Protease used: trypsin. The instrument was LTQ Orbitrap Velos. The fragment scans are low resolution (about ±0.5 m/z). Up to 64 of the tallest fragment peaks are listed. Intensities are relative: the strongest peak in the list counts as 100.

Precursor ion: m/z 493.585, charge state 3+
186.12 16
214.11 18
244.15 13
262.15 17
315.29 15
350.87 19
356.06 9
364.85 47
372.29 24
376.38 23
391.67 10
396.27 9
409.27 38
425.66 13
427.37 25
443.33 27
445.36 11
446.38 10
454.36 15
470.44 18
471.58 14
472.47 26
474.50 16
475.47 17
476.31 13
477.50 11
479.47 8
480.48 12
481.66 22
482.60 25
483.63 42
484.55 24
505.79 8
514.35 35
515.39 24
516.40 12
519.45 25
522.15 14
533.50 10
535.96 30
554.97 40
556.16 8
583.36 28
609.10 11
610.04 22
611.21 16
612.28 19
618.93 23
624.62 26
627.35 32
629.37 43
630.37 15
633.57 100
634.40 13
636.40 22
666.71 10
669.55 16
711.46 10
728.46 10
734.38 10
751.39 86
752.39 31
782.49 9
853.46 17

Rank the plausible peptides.
- NVSLTGGVDNLFDK (high, 99%)

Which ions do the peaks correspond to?
186.12 -> a2 | 214.11 -> b2 | 244.15 -> y2-H2O | 262.15 -> y2 | 315.29 -> b7^2 | 364.85 -> b8^2 | 376.38 -> y6^2 | 396.27 -> b4-H2O | 409.27 -> y3 | 454.36 -> y8^2 | 479.47 -> b10^2 | 533.50 -> y10^2 | 535.96 -> b11^2 | 629.37 -> b7 | 630.37 -> b7 13C | 633.57 -> y12^2 | 636.40 -> y5 | 728.46 -> b8 | 734.38 -> y6-NH3 | 751.39 -> y6 | 752.39 -> y6 13C